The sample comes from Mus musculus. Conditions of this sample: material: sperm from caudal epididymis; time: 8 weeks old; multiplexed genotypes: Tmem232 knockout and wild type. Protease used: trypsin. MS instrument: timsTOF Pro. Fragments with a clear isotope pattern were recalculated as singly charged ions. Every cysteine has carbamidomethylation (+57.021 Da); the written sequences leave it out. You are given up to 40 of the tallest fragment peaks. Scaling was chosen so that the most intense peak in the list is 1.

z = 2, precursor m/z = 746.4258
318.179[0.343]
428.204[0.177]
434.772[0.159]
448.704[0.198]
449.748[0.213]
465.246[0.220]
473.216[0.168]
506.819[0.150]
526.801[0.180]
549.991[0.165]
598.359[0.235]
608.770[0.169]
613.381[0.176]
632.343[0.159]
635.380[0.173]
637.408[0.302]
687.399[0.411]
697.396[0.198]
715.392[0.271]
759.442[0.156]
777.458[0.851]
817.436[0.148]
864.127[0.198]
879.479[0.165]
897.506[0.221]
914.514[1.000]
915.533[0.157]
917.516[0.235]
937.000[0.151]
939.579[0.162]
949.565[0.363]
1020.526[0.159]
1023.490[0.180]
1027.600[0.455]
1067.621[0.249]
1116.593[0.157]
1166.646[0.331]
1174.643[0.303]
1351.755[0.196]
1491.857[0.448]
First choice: GFLFLHTLFIQR
P(correct): 90%
Calculated monoisotopic mass: 1490.8398 Da; Intensity explained: 33%; Cleavages seen: 4 of 11; From protein: Mitochondrial Rho GTPase 1 (Rhot1, Q8BG51); Neutral mass: 1490.837 Da
Peak labels: [(318.179, "b3"), (465.246, "b4"), (635.380, "y10-18(2+)"), (715.392, "b6"), (759.442, "y6-18"), (777.458, "y6"), (914.514, "y7"), (1027.600, "y8")]